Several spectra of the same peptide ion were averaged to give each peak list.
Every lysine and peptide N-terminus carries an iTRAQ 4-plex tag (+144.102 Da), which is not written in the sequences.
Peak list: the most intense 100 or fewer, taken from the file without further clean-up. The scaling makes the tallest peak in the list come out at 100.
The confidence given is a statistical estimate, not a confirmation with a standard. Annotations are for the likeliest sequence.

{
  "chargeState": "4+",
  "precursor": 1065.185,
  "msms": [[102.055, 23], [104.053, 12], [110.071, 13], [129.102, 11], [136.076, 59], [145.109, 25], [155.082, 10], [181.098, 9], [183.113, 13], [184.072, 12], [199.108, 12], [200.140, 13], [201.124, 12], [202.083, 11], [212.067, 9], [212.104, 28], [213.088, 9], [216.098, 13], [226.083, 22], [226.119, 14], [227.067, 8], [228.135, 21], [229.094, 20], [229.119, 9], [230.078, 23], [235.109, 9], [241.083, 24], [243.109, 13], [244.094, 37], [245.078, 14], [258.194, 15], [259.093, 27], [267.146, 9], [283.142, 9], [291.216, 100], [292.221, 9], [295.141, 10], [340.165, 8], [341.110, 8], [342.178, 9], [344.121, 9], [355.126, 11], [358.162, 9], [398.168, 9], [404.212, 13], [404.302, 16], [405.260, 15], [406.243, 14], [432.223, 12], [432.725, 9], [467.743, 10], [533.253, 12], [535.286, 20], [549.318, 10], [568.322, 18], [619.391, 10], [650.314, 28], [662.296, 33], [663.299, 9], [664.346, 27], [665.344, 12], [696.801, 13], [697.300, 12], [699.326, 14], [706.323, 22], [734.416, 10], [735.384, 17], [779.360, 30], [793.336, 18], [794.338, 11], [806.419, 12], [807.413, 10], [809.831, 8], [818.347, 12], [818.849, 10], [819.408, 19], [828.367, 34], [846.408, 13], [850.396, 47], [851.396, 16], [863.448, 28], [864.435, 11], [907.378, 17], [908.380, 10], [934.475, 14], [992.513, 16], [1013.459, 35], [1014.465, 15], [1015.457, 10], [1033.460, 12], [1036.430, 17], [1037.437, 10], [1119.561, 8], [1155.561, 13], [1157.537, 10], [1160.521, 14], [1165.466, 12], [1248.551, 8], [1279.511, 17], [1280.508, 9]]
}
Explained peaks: 291.22 = y1; 406.24 = y2; 535.29 = y3; 650.31 = y4; 779.36 = y5; 850.40 = y6; 1013.46 = y7; 1160.52 = y8; 404.21 = b2; 533.25 = b3; 662.30 = b4; 793.34 = b5; 907.38 = b6; 1036.43 = b7; 1165.47 = b8; 1279.51 = b9; 342.18 = internal-NLN; 398.17 = internal-SFY; 102.06 = immonium E; 104.05 = immonium M; 136.08 = immonium Y; 145.11 = whole tag; 292.22 = y1 isotope; 663.30 = b4 isotope; 794.34 = b5 isotope; 851.40 = y6 isotope; 908.38 = b6 isotope; 1014.47 = y7 isotope; 1015.46 = y7 2nd isotope; 1037.44 = b7 isotope; 1280.51 = b9 isotope
Sequence: MQEEMNEENLNEMQNEDNEEQGSNSFYAEDEDK
Chance of being right: 0.99
Competing matches: none close
Molecular formula: C165[13C]6H257N45[15N]2O74S3; Monoisotopic mass: 4256.7096 Da; Matched intensity: 41%; Stretches of unproven order: M1-Q2, L10-S25

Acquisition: This one is from Plasmodium falciparum. Fragmentation type: HCD.